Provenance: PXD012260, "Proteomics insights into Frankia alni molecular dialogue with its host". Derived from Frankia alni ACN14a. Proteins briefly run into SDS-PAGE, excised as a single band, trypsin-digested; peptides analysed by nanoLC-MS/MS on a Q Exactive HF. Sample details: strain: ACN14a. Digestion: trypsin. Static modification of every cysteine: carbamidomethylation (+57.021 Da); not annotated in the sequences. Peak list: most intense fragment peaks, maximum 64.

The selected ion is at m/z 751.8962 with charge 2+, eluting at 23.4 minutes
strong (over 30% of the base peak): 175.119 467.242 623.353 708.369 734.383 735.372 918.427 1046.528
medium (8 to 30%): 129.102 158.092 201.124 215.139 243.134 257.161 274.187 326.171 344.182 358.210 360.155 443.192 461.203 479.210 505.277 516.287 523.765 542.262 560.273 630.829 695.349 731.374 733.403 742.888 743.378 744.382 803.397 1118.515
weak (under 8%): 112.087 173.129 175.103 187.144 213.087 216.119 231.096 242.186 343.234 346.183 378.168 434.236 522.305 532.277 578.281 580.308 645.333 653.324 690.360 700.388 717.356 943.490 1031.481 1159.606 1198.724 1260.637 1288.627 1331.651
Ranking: {"IETLKDGTEAVGNR": 0.99}
Molecular formula: C62H107N19O24; Theoretical neutral mass: 1501.7736 Da; Matched intensity: 42%; Bonds covered: 10 of 13; Organism: Frankia alni; Order not fixed by the main ion series: G7-T8, A10-V11, G12-N13
Explained peaks:
175.119	y1+
918.427	y9+
1046.528	y10+
344.182	b3+
803.397	y8+
243.134	b2+
630.829	y12++
326.171	b3-H2O+
743.378	precursor-NH3++
523.765	y10++
215.139	a2+
695.349	y13++
742.888	precursor-H2O++
158.092	y1-NH3+
516.287	y5+
346.183	y3+
1260.637	y12+
700.388	b6+
1159.606	y11+
580.308	y11++
231.096	internal ET
343.234	internal TLK
213.087	internal ET-H2O
242.186	internal LK
645.333	y6+
112.087	imm R-NH3